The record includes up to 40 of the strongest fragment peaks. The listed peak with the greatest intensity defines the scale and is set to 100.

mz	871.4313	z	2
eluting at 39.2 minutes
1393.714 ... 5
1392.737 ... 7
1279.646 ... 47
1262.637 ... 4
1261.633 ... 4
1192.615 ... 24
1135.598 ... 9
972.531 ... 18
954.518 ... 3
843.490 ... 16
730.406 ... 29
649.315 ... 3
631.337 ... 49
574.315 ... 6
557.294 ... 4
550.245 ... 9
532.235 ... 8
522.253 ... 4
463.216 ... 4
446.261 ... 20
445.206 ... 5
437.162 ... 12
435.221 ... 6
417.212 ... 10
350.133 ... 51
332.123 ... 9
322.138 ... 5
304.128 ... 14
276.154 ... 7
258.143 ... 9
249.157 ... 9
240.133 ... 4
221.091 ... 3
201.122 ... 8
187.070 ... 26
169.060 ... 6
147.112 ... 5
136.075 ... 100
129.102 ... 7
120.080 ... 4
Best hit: EGYISGYEIVGQGIEK, probability 0.99
PTMs: none
Molecular formula: C78H120N18O27
Backbone bonds with an ion: 13 of 15
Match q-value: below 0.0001
Observed mass: 1740.848 Da
Order taken from the database: E1-G2, G13-I14
What each peak is: y1-H2O 129.102; Imm-Y 136.075; y1 147.112; b2-H2O 169.060; b2 187.070; int(IS) 201.122; int(GY) 221.091; y2-H2O 258.143; y2 276.154; a3 322.138; b3-H2O 332.123; b3 350.133; a4 435.221; int(SGYE) 437.162; b4-H2O 445.206; y4 446.261; b4 463.216; a5 522.253; b5-H2O 532.235; b5 550.245; y5-NH3 557.294; y5 574.315; y6 631.337; y7 730.406; y8 843.490; y9-H2O 954.518; y9 972.531; y10 1135.598; y11 1192.615; y12-H2O 1261.633; y12-H2O iso1 1262.637; y12 1279.646; y13 1392.737

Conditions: For digestion, trypsin was used. Tandem mass spectra were obtained on Orbitrap Exploris 480 by means of HCD fragmentation.